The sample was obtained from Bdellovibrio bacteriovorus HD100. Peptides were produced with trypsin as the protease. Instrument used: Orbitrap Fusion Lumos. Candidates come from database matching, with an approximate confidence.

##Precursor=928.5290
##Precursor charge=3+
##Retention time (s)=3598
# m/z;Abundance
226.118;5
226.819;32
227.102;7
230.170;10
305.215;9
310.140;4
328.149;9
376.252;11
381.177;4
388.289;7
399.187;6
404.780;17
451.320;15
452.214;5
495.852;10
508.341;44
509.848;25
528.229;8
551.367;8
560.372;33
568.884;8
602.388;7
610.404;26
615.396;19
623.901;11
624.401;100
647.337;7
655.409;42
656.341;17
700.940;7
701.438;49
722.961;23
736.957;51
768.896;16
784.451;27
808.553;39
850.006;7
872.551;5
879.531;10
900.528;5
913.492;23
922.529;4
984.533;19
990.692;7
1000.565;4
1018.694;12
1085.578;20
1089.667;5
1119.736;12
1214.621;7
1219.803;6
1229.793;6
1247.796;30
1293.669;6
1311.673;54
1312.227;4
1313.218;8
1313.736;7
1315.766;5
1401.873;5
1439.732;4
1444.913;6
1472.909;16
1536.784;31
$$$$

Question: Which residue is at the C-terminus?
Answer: The residue is lysine (K).

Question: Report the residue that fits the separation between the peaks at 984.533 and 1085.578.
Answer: Measured gap 101.045 versus residue mass 101.048: a match to threonine (T).

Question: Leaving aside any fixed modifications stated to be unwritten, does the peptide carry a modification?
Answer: Yes; a TMTpro tag on the N-terminus, a TMTpro tag on K2 and a TMTpro tag on K18.

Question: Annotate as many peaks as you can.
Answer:
226.118	int. QP
227.102	int. PE
305.215	cleaved tag
310.140	int. PET-H2O
328.149	int. PET
376.252	b1
399.187	int. APET
404.780	b2²⁺
451.320	y1
452.214	int. PGAPE
508.341	y2
509.848	b4²⁺
528.229	int. PETAE
551.367	b5-H2O²⁺
560.372	b5²⁺
615.396	b6-H2O²⁺
624.401	b6²⁺
647.337	y9-H2O²⁺
655.409	y3
656.341	y9²⁺
701.438	b8²⁺
736.957	b9²⁺
768.896	y12²⁺
784.451	y4
808.553	b2
850.006	b11²⁺
900.528	b12²⁺
913.492	y5
922.529	p-H2O³⁺
984.533	y6
990.692	a4
1000.565	b14²⁺
1018.694	b4
1085.578	y7
1119.736	b5
1214.621	y8
1219.803	a6
1229.793	b6-H2O
1247.796	b6
1293.669	y9-H2O
1311.673	y9
1401.873	b8
1439.732	y11
1444.913	a9
1472.909	b9
1536.784	y12

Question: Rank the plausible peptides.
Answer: [+304.2071]-AK[+304.2071]PITQPGAPETAEEFGK[+304.2071]
Assignment confidence: 0.99
Other contenders: none found

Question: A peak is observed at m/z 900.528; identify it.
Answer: The peak at m/z 900.528 is assigned to b12²⁺, which represents the first 12 residues (AKPITQPGAPET), charge 2+.

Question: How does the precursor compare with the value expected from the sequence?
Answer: The error is -1.3 ppm, given a calculated m/z of 928.5302.

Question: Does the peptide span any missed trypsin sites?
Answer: Missed sites: 0.

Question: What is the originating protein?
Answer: Endonuclease MutS2 (mutS, Q6MNH7), residues 606 to 623.